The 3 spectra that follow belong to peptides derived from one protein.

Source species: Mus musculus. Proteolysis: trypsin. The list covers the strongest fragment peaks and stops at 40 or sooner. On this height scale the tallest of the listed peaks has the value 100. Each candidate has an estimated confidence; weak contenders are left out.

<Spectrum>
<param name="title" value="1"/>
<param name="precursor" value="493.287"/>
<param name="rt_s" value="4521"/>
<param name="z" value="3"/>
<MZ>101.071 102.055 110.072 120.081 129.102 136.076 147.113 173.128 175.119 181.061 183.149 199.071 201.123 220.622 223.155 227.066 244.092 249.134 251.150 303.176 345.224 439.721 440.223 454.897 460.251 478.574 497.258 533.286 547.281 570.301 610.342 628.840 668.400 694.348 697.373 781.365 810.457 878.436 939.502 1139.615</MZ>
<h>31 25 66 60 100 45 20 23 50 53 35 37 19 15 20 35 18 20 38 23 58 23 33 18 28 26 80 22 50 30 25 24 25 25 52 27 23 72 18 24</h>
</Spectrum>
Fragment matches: 102.06 immonium E, 110.07 immonium H, 175.12 y1, 220.62 y4++, 249.13 y5++, 303.18 y3, 497.26 y5, 610.34 y6, 668.40 b6, 697.37 y7, 810.46 y8, 939.50 y9, 1139.62 y11
Call: KPISLEISIGHAGR, probability 99%
Apparently also in the isolation window: EDQGGNIHLKPSFSDGLR [z=4] - 345.22 y3, 460.25 y4, 547.28 y5, 694.35 y6, 878.44 y8

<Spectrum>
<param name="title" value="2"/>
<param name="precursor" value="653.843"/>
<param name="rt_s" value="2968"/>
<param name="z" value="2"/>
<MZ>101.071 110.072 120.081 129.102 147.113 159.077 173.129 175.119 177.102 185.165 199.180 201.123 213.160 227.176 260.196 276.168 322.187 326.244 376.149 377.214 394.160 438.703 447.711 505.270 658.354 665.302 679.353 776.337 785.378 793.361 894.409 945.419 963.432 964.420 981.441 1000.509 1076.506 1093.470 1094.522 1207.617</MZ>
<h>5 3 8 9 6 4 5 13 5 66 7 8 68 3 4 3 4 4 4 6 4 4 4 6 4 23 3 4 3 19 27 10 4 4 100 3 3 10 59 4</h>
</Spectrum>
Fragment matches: 101.07 immonium Q, 173.13 internal IS-CO, 175.12 y1, 185.17 a2, 199.18 internal LI-CO, 201.12 internal IS, 213.16 b2, 227.18 internal LI, 276.17 y2, 326.24 b3, 377.21 y3, 438.70 y7-H2O++, 447.71 y7++, 505.27 y4, 665.30 y5, 776.34 y6-NH3, 785.38 b7-NH3, 793.36 y6, 894.41 y7, 963.43 y8-H2O, 964.42 y8-NH3, 981.44 y8, 1076.51 y9-H2O, 1094.52 y9, 1207.62 y10
Call: VLISTQC[+57.0215]QTTR, probability 99%

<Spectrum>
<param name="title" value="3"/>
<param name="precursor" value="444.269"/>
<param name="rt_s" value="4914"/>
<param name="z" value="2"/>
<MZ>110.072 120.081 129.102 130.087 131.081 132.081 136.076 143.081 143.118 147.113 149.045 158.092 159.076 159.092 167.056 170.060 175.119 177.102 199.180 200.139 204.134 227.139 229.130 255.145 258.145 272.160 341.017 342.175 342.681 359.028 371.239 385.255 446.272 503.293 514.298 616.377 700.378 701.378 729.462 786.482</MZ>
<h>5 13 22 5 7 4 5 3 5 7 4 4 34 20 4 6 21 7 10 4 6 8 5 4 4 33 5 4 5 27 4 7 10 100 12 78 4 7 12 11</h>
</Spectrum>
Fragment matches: 131.08 a2, 158.09 y1-NH3, 159.08 b2, 175.12 y1, 229.13 y2-NH3, 258.15 internal LGS, 272.16 b3, 446.27 y4, 503.29 y5, 616.38 y6, 729.46 y7, 786.48 y8
Call: TGLLGSLAR, probability 99%

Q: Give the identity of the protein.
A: Fer-1-like protein 4 (Fer1l4, A3KGK3).